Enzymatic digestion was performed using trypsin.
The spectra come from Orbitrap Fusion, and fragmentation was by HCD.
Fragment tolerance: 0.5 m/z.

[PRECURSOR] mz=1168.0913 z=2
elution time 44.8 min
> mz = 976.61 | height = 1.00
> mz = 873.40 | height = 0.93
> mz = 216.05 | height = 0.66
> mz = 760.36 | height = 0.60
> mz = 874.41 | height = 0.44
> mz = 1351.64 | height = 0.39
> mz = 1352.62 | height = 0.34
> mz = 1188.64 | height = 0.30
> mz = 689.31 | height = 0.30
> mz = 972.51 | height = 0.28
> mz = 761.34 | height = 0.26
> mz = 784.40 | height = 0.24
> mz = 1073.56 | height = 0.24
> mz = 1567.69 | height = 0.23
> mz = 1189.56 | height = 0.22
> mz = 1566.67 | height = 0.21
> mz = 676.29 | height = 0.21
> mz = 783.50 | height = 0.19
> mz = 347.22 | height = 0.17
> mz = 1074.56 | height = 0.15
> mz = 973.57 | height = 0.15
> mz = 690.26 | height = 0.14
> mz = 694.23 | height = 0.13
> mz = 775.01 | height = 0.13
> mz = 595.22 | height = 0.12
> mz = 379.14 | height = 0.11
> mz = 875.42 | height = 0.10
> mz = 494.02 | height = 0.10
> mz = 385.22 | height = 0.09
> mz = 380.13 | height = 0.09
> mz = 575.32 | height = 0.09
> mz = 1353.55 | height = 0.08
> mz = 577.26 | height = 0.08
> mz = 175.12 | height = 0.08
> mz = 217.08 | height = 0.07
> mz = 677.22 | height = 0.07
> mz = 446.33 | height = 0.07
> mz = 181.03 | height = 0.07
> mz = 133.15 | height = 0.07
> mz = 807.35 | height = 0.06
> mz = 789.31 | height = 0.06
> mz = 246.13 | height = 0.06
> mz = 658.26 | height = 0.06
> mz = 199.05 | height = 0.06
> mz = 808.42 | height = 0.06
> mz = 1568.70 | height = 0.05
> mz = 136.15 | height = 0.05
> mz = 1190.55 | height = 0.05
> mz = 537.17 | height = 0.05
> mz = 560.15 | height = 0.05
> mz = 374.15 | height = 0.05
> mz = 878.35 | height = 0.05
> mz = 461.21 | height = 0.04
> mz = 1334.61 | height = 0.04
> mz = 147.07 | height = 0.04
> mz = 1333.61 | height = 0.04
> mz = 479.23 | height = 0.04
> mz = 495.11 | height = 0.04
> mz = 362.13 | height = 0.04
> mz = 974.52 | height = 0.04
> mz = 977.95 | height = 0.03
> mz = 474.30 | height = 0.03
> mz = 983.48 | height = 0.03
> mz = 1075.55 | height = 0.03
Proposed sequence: TDVQNARAQYDTVLANEVTAR
Posterior probability: 99%
Modifications: none
Molecular formula: C97H159N31O36
Precursor mass error: +5.0 ppm
Matched intensity: 56%
Cleavages seen: 13 of 20
Measured neutral mass: 2334.168 Da
Peptide ends: one end was not made by the enzyme
Order not fixed by the main ion series: T1-D2, V3-Q9
Fragment annotation:
> mz = 976.61 | height = 1.00 | id = ?
> mz = 873.40 | height = 0.93 | id = y_8
> mz = 216.05 | height = 0.66 | id = ?
> mz = 760.36 | height = 0.60 | id = y_7
> mz = 874.41 | height = 0.44 | id = y_8 M+1
> mz = 1351.64 | height = 0.39 | id = y_12
> mz = 1352.62 | height = 0.34 | id = y_12 M+1
> mz = 1188.64 | height = 0.30 | id = y_11
> mz = 689.31 | height = 0.30 | id = y_6
> mz = 972.51 | height = 0.28 | id = y_9
> mz = 761.34 | height = 0.26 | id = y_7 M+1
> mz = 784.40 | height = 0.24 | id = ?
> mz = 1073.56 | height = 0.24 | id = y_10
> mz = 1567.69 | height = 0.23 | id = ?
> mz = 1189.56 | height = 0.22 | id = y_11 M+1
> mz = 1566.67 | height = 0.21 | id = ?
> mz = 676.29 | height = 0.21 | id = y_12(2+)
> mz = 783.50 | height = 0.19 | id = ?
> mz = 347.22 | height = 0.17 | id = y_3
> mz = 1074.56 | height = 0.15 | id = y_10 M+1
> mz = 973.57 | height = 0.15 | id = y_9 M+1
> mz = 690.26 | height = 0.14 | id = y_6 M+1
> mz = 694.23 | height = 0.13 | id = ?
> mz = 775.01 | height = 0.13 | id = ?
> mz = 595.22 | height = 0.12 | id = y_11(2+)
> mz = 379.14 | height = 0.11 | id = ?
> mz = 875.42 | height = 0.10 | id = ?
> mz = 494.02 | height = 0.10 | id = ?
> mz = 385.22 | height = 0.09 | id = ?
> mz = 380.13 | height = 0.09 | id = ?
> mz = 575.32 | height = 0.09 | id = y_5
> mz = 1353.55 | height = 0.08 | id = ?
> mz = 577.26 | height = 0.08 | id = ?
> mz = 175.12 | height = 0.08 | id = y_1
> mz = 217.08 | height = 0.07 | id = b_2
> mz = 677.22 | height = 0.07 | id = ?
> mz = 446.33 | height = 0.07 | id = y_4
> mz = 181.03 | height = 0.07 | id = ?
> mz = 133.15 | height = 0.07 | id = ?
> mz = 807.35 | height = 0.06 | id = ?
> mz = 789.31 | height = 0.06 | id = ?
> mz = 246.13 | height = 0.06 | id = y_2
> mz = 658.26 | height = 0.06 | id = ?
> mz = 199.05 | height = 0.06 | id = b_2-H2O
> mz = 808.42 | height = 0.06 | id = ?
> mz = 1568.70 | height = 0.05 | id = ?
> mz = 136.15 | height = 0.05 | id = Y immonium
> mz = 1190.55 | height = 0.05 | id = ?
> mz = 537.17 | height = 0.05 | id = y_10(2+)
> mz = 560.15 | height = 0.05 | id = ?
> mz = 374.15 | height = 0.05 | id = ?
> mz = 878.35 | height = 0.05 | id = ?
> mz = 461.21 | height = 0.04 | id = ?
> mz = 1334.61 | height = 0.04 | id = y_12-NH3
> mz = 147.07 | height = 0.04 | id = ?
> mz = 1333.61 | height = 0.04 | id = y_12-H2O
> mz = 479.23 | height = 0.04 | id = ?
> mz = 495.11 | height = 0.04 | id = ?
> mz = 362.13 | height = 0.04 | id = ?
> mz = 974.52 | height = 0.04 | id = ?
> mz = 977.95 | height = 0.03 | id = ?
> mz = 474.30 | height = 0.03 | id = ?
> mz = 983.48 | height = 0.03 | id = ?
> mz = 1075.55 | height = 0.03 | id = ?